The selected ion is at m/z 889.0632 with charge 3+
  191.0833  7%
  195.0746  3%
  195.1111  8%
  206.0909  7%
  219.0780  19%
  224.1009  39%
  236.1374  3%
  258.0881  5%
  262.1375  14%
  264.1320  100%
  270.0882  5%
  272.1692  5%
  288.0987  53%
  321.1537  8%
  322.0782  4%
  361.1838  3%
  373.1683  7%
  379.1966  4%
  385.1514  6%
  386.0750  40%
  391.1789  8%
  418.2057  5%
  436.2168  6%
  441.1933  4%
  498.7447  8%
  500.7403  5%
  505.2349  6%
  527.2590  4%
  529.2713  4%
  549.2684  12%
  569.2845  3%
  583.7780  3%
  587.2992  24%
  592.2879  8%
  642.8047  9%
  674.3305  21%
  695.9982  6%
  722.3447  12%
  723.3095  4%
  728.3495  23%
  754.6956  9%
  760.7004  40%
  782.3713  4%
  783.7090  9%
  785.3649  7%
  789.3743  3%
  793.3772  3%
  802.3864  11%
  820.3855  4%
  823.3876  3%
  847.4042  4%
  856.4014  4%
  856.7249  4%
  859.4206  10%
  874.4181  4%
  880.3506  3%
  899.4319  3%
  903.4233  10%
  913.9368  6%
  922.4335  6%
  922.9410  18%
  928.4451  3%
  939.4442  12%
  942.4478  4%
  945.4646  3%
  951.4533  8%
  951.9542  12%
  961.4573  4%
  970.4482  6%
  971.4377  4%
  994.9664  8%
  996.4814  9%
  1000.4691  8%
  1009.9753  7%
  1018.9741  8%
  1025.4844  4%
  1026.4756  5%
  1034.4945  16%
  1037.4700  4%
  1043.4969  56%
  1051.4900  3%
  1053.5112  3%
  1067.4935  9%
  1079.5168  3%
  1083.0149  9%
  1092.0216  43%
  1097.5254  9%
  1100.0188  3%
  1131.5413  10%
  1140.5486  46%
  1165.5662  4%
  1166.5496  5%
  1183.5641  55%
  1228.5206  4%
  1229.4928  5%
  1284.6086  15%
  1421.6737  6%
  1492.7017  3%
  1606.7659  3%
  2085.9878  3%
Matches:
- M(+15.99)AS(+79.97)PPPSGPPSAAHTPFHQSPVEDK | 0.99
Molecular formula: C113H170N31O40PS
Mass error: -0.1 ppm
Bond coverage: 19 of 24
Precursor neutral mass: 2664.168 Da
Fragment matches: 1043.4969 is y20++; 1183.5641 is y10+; 288.0987 is b3-H3PO4+; 1140.5486 is y22++; 1092.0216 is y21++; 386.0750 is b3+; 760.7004 is y22+++; 587.2992 is y5+; 674.3305 is y6+; 219.0780 is b2+; 922.9410 is y17++; 1034.4945 is y20-H2O++; 1284.6086 is y11+; 262.1375 is y2+; 939.4442 is y8+; 951.9542 is y18++ isotope; 802.3864 is y7+; 1131.5413 is y22-H2O++; 642.8047 is y11++; 1083.0149 is y21-H2O++; 951.4533 is y18++; 592.2879 is y10++; 391.1789 is y3+; 994.9664 is y19++; 195.1111 is int. PP; 191.0833 is a2+; 373.1683 is y3-H2O+; 785.3649 is y7-NH3+; 385.1514 is b4-H3PO4+; 436.2168 is int. PPPSG; 1421.6737 is y12+; 913.9368 is y17-H2O++; 379.1966 is int. PPPS; 441.1933 is int. PVED; 856.4014 is precursor-H3PO4+++; 322.0782 is b3-CH4SO+; 723.3095 is b8-H3PO4+; 874.4181 is y16++; 782.3713 is y14++; 942.4478 is y18-H2O++; 583.7780 is y10-NH3++; 2085.9878 is y20+; 1492.7017 is y13+; 569.2845 is y5-H2O+

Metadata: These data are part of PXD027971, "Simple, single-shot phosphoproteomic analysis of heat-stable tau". Species in the dataset: Macaca mulatta and Rattus norvegicus. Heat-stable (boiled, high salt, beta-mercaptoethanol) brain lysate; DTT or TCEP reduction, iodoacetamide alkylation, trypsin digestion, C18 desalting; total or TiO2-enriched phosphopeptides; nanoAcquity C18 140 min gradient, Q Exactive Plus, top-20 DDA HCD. Peptides were generated by digestion with trypsin.